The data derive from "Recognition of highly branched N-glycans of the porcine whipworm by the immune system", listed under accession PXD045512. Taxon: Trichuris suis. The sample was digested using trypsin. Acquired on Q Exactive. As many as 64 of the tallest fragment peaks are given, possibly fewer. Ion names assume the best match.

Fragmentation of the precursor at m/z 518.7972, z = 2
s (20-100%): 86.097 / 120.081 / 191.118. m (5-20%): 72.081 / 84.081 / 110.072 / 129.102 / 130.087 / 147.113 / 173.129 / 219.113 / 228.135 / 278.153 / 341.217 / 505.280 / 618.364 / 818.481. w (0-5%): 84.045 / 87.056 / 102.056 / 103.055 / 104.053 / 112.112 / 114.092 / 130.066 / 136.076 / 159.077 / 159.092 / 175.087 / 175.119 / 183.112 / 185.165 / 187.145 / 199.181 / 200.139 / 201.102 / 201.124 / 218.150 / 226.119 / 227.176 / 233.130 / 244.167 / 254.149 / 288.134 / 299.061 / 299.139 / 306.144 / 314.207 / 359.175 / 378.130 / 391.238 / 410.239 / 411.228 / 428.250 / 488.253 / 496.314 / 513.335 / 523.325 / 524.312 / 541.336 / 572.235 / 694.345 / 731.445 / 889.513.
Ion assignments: 84.081 immonium K-17, 86.097 immonium L/I, 87.056 immonium N, 104.053 immonium M, 120.081 immonium F, 129.102 y1-18, 130.087 y1-17, 147.113 y1, 159.077 internal AS, 173.129 internal SL-28, 183.112 internal SL-18, 191.118 a2, 199.181 internal LL-28, 200.139 internal LN-28, 201.102 b2-18, 201.124 internal SL, 219.113 b2, 227.176 internal LL, 228.135 internal LN, 278.153 y2, 288.134 b3-18, 306.144 b3, 314.207 internal SLL, 341.217 internal LLN, 359.175 internal NLM, 391.238 y3, 428.250 internal SLLN, 488.253 y4-17, 505.280 y4, 618.364 y5, 731.445 y6, 818.481 y7, 889.513 y8
Candidates:
1. FASLLNLMK, probability 0.99
Modifications: none; Molecular formula: C48H81N11O12S; Calculated mass: 1035.5787 Da; Explained intensity: 83%; Bond coverage: 8 of 8; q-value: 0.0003; Protein match: STI1 domain-containing protein (M513_06998, A0A085N6T5); Position in protein: 314-322